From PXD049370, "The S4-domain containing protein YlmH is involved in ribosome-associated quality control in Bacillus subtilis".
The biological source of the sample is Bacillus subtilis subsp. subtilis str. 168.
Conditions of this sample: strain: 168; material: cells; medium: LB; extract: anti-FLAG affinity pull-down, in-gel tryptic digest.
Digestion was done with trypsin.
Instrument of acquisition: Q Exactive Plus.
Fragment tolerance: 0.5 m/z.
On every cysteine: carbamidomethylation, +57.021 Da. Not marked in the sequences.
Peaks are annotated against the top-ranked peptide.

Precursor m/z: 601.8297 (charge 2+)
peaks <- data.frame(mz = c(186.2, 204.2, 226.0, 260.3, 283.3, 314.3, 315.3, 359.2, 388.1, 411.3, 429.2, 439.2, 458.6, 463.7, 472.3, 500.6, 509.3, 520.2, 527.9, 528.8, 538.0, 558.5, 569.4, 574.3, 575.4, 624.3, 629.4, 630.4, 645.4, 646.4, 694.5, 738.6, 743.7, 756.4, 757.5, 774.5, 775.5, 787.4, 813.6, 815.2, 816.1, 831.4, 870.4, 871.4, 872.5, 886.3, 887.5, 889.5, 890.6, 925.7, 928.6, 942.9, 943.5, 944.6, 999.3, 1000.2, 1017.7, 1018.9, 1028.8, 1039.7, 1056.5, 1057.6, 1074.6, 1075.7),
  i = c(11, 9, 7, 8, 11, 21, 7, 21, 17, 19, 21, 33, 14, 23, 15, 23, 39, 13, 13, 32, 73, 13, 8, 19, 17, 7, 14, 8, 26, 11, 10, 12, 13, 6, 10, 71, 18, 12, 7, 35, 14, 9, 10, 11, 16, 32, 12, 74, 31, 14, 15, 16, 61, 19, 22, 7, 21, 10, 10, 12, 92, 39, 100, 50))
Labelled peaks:
b2 186.2
y2 260.3
b3 314.3
b4-18 411.3
b4 429.2
y9^2+ 509.3
b10^2+ or y10-18^2+ 528.8
y10^2+ 538.0
b5 558.5
y5 574.3
b6 629.4
y6 645.4
y6 iso1 646.4
y7-18 756.4
y7-17 757.5
y7 774.5
y7 iso1 775.5
b8 872.5
y8 889.5
y8 iso1 890.6
b9 943.5
b9 iso1 944.6
y9 1017.7
b10 1056.5
b10 iso1 1057.6
y10 1074.6
y10 iso1 1075.7
Match: KGKDEAWGAIK
Probability correct: 0.99
Error: -0.6 ppm
Explained intensity: 63%
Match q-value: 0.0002
Source protein: Probable GTP-binding protein EngB (engB, P38424)
Residues: 180-190